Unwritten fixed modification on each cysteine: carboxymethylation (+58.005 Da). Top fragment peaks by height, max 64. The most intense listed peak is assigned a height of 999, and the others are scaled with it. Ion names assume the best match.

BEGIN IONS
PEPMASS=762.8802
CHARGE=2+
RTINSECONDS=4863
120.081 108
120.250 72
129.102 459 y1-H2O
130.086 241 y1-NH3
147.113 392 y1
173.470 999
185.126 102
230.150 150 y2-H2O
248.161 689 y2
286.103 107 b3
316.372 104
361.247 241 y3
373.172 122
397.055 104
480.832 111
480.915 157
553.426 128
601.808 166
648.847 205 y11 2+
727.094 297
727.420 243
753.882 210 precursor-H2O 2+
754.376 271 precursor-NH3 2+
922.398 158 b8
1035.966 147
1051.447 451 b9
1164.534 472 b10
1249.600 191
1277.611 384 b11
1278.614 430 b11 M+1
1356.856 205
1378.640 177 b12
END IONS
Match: [Formyl]-AEGTTYRDELLTK
P(correct): 90%
Mods: formylation on the N-terminus
Chemical formula: C65H105N17O25
Theoretical neutral mass: 1523.7468 Da
Precursor error: -0.6 ppm
Protein's organism: Homo sapiens
Observed mass: 1523.746 Da

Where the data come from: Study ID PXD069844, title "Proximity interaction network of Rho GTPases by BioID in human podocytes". Organism of origin: Homo sapiens. Sample conditions: material: immortalized podocytes, streptavidin pulldown; treatment: BioID bait Cdc42; genotype: wild type. Protein digestion was performed with trypsin. Tandem mass spectra were obtained on Orbitrap Fusion.